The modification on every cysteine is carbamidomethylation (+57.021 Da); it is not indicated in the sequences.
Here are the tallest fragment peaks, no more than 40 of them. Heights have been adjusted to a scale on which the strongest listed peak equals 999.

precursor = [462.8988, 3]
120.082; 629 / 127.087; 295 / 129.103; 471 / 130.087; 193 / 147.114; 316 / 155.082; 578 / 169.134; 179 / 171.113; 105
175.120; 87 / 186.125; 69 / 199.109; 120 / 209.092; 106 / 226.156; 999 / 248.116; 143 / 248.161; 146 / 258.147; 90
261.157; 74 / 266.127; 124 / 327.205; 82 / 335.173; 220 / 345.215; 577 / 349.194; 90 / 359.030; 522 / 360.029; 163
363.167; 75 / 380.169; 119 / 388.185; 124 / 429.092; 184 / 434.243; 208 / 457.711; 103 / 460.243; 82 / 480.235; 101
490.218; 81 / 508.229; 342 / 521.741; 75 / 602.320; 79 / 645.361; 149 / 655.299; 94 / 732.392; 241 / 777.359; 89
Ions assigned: {"147.114": "y1 +K", "248.161": "y2 +T", "345.215": "y3 +P", "460.243": "y4 +D", "645.361": "y6 +GK", "732.392": "y7 +S", "266.127": "b3 +GAH", "380.169": "b5 +GG", "508.229": "b7 +GA", "655.299": "b8 +F", "521.741": "b12^2+", "129.103": "y1-H2O", "130.087": "y1-NH3", "327.205": "y3-H2O", "248.116": "b3-H2O", "490.218": "b7-H2O", "480.235": "a7", "363.167": "int. GAFS", "388.185": "int. SGKD", "120.082": "imm. F"}
Candidates:
1) GAHGGGAFSGKDPTK (confidence 0.99)
Chemical formula: C59H91N19O20; Monoisotopic mass: 1385.6688 Da; Share of listed intensity explained: 49%; Bond coverage: 9 of 14; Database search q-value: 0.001

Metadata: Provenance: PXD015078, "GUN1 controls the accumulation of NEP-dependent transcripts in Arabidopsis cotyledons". The sample under study is from Arabidopsis thaliana. Sample details: strain: Col-0; genotype: wild type; material: seedlings (cotyledons); treatment: lincomycin; time: 6 days after sowing; extract: soluble protein fraction. Protease: trypsin. Tandem mass spectra were obtained on Q Exactive.